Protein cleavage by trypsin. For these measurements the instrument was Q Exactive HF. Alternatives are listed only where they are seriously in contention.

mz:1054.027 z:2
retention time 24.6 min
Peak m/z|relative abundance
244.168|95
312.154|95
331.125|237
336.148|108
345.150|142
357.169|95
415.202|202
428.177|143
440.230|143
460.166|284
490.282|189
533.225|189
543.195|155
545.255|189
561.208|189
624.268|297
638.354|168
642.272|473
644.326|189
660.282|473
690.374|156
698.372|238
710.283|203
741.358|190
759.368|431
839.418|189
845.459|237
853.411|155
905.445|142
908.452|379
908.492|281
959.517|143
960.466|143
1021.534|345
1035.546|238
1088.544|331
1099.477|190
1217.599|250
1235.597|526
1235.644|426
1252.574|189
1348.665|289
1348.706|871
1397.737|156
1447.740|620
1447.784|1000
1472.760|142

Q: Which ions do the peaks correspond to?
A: 331.125 -> b4; 460.166 -> b5; 490.282 -> y4; 543.195 -> b6-H2O; 561.208 -> b6; 642.272 -> b7-H2O; 660.282 -> b7; 698.372 -> y6; 845.459 -> y7; 1088.544 -> y9; 1217.599 -> y10-H2O; 1235.597 -> y10; 1348.706 -> y11; 1447.740 -> y12

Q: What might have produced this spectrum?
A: {"DSGAETVVIFENFAHTLEK": 0.99}

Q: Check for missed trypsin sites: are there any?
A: None present.